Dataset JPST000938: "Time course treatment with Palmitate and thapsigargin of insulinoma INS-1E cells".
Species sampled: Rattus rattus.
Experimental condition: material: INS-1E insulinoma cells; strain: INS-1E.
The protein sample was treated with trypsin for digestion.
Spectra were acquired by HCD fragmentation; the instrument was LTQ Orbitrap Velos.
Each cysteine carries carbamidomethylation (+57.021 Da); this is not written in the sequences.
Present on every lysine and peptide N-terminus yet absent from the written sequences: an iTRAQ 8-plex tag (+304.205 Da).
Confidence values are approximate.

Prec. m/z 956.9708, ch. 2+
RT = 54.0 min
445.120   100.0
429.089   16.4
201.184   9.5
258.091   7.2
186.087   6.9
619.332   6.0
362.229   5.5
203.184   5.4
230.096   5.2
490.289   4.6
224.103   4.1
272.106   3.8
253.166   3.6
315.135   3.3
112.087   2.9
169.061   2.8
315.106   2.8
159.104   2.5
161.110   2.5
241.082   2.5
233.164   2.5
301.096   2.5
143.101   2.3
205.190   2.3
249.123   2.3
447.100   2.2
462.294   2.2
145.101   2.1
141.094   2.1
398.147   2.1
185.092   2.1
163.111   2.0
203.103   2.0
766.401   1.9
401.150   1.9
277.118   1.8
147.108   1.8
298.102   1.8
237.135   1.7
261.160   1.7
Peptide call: GQEFLRPCGTTEVD (prob. 0.90)
Modifications: only the fixed ones
Mass error: -1.7 ppm
Explained intensity: 10%
Peak identities: {"b1": 362.23, "b2": 490.29, "b3": 619.33, "b4": 766.40, "a2": 462.29, "imm R-NH3": 112.09}